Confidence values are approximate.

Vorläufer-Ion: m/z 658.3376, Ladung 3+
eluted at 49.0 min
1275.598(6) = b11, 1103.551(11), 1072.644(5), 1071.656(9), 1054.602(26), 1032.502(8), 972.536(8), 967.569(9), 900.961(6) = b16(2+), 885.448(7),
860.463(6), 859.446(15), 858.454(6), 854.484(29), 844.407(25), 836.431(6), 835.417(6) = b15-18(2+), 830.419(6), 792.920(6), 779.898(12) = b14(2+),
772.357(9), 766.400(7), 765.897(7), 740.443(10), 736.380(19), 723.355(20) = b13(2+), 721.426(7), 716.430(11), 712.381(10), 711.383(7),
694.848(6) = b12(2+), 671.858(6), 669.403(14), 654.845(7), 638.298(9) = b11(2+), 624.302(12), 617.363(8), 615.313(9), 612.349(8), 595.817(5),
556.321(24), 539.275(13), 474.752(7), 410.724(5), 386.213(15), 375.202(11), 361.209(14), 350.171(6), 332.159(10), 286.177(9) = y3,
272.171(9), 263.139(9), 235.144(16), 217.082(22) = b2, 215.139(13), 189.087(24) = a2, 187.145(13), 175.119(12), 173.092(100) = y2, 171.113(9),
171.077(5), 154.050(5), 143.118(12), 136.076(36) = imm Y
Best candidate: SEYTGTTLREHLGLELPG
How sure: fairly confident
Mods: none; Calculated mass: 1971.9902 Da; Precursor mass error: +0.4 ppm; Share of listed intensity explained: 32%; Bond coverage: 7 of 17; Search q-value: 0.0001; Organism: Frankia alni; Observed mass: 1971.991 Da; Order not shown by the fragments: S1-E2, Y3-H11, P17-G18
Looks chimeric with: VYSINALGLPNR (2+, m/z 658.87): y1 at 175.119 | b2 at 263.139 | b3 at 350.171 | y3 at 386.213 | y5 at 556.321 | y6 at 669.403 | y7 at 740.443 | y8 at 854.484 | y9 at 967.569 | y10 at 1054.602

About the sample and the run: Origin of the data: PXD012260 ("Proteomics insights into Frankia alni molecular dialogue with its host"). The sample was taken from Frankia alni ACN14a. Conditions of this sample: strain: ACN14a. The sample was digested using trypsin. MS used: Q Exactive.